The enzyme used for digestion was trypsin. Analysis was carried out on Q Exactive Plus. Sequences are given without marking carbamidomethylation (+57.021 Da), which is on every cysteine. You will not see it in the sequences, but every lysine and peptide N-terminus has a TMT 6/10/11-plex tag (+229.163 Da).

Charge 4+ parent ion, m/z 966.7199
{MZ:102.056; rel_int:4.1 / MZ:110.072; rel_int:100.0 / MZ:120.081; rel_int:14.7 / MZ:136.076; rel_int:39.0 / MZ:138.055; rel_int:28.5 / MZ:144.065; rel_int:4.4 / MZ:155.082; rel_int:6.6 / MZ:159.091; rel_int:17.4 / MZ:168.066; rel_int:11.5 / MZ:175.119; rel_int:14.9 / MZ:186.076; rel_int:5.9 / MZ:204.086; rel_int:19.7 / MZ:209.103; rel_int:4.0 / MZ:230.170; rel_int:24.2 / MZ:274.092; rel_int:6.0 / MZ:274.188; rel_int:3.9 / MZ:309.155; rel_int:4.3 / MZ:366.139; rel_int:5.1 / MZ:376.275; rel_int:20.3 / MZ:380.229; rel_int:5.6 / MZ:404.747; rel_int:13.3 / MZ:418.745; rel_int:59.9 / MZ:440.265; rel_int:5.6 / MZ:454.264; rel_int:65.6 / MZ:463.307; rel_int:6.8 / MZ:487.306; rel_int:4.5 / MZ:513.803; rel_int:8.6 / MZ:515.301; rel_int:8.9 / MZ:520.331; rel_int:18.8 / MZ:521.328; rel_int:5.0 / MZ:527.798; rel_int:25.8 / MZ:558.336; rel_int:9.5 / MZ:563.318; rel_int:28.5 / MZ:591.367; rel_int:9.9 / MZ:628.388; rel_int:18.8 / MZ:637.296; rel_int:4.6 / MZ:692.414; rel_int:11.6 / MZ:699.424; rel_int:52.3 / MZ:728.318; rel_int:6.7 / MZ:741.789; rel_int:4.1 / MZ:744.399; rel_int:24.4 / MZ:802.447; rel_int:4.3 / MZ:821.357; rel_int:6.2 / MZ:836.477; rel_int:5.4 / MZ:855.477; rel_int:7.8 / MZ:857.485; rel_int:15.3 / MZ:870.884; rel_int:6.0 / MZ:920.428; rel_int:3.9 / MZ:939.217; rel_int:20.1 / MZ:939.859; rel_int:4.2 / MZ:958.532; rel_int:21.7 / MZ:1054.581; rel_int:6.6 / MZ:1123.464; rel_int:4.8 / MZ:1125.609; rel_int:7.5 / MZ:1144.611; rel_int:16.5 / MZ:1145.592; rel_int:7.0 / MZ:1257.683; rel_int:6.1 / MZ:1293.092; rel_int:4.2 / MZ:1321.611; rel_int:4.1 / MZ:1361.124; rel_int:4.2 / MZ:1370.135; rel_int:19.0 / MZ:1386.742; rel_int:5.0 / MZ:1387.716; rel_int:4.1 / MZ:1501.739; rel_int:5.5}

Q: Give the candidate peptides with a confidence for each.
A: DGLLAHAFAPGPGVGGDSHFDDDELWTLGEGQVVR - 90%

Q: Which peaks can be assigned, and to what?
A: 102.056 (Imm-E) | 110.072 (Imm-H) | 120.081 (Imm-F) | 155.082 (int. PG) | 159.091 (Imm-W) | 175.119 (y1) | 209.103 (int. AH) | 230.170 (tag ion) | 274.188 (y2) | 309.155 (int. PGPG) | 418.745 (b6 2+) | 454.264 (b7 2+) | 487.306 (a3) | 515.301 (b3) | 527.798 (b8 2+) | 558.336 (y5) | 563.318 (b9 2+) | 628.388 (b4) | 699.424 (b5) | 744.399 (y7) | 836.477 (b6) | 857.485 (y8) | 958.532 (y9) | 1054.581 (b8) | 1144.611 (y10) | 1293.092 (y24 2+) | 1321.611 (y25 2+) | 1361.124 (y26-H2O 2+) | 1370.135 (y26 2+) | 1386.742 (y12)